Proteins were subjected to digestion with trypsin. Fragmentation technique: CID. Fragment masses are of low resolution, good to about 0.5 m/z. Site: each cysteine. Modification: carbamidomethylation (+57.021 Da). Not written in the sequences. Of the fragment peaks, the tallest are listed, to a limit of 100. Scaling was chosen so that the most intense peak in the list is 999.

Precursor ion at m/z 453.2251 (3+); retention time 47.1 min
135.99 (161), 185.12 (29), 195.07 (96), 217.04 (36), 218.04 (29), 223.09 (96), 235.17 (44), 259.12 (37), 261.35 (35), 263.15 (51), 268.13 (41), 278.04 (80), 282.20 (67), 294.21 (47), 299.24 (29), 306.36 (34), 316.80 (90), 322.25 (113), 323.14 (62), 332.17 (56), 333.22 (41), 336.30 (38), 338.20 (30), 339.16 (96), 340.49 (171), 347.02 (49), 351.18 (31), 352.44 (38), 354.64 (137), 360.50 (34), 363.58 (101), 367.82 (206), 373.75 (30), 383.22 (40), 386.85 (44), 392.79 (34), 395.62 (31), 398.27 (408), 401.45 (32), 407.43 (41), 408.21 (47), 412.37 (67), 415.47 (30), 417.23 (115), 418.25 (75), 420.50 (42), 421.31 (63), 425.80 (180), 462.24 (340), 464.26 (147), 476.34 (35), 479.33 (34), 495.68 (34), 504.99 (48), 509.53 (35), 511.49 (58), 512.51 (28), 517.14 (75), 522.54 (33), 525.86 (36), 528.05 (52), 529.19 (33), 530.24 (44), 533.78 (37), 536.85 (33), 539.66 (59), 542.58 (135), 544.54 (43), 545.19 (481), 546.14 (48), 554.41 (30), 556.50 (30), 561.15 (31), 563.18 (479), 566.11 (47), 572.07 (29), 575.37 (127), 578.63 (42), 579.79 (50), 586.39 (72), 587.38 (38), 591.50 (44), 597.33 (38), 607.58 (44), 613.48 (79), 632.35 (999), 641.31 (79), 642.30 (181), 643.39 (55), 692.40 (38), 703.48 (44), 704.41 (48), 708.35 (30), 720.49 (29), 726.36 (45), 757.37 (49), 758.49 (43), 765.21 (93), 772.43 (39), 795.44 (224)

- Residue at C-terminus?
  The residue is lysine (K).

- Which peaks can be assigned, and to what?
  462.24 [y4]; 575.37 [y5]; 632.35 [y6]; 316.80 [y6^2+]; 795.44 [y7]; 398.27 [y7^2+]; 464.26 [b4]; 563.18 [b5]; 726.36 [b6]; 363.58 [b6^2+]; 545.19 [b5-H2O]; 354.64 [b6-H2O^2+]; 135.99 [Imm-Y]; 546.14 [b5-H2O M+1]

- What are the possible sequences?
  EGYNVYGIESVK
Certainty: 0.99

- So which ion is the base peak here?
  Identity of m/z 632.35: y6 - the last 6 residues (GIESVK), charge 1+.

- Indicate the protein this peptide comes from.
  Glutamate receptor 2 (Gria2, P23819, Mus musculus), residues 871 to 882 (shared; other genes: 1).

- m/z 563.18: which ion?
  The peak at m/z 563.18 is b5: the first 5 residues (EGYNV), charge 1+.